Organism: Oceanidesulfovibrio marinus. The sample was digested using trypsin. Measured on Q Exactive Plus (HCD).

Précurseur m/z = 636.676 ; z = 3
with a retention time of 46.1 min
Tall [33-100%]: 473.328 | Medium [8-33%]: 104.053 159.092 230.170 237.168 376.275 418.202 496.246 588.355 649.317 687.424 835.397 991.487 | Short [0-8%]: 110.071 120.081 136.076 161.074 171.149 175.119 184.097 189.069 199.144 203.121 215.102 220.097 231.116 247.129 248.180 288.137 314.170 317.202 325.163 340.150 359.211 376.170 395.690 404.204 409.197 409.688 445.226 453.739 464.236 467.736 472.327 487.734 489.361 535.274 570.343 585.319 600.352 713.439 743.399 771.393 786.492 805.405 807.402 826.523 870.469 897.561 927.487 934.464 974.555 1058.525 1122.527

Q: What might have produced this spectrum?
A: {"(+229.16)-SM(+15.99)ANWVGMVVDPK(+229.16)": "99%"}

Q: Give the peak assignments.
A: 376.28 is y1; 473.33 is y2; 237.17 is y2^2+; 588.36 is y3; 687.42 is y4; 786.49 is y5; 974.56 is y7; 317.20 is b1; 464.24 is b2; 535.27 is b3; 649.32 is b4; 835.40 is b5; 934.46 is b6; 991.49 is b7; 1122.53 is b8; 570.34 is y3-18; 585.32 is b4-64; 870.47 is b6-64; 927.49 is b7-64; 1058.53 is b8-64; 807.40 is a5; 161.07 is internal GM-28; 171.15 is internal VV-28; 189.07 is internal GM; 199.14 is internal VV; 203.12 is internal MV-28; 215.10 is internal VD; 231.12 is internal MV; 288.14 is internal VGM; 314.17 is internal VVD; 104.05 is immonium M; 159.09 is immonium W; 230.17 is cleaved tag

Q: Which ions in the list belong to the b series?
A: b1, b2, b3, b4, b5, b6, b7 and b8.

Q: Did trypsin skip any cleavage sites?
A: Count: 0.

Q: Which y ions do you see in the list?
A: y1, y2, y3, y4, y5 and y7.

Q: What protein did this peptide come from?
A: MBL fold metallo-hydrolase (E8L03_18580, A0ABX6NJG1), residues 297 to 309 (other genes whose proteins hold it: 1).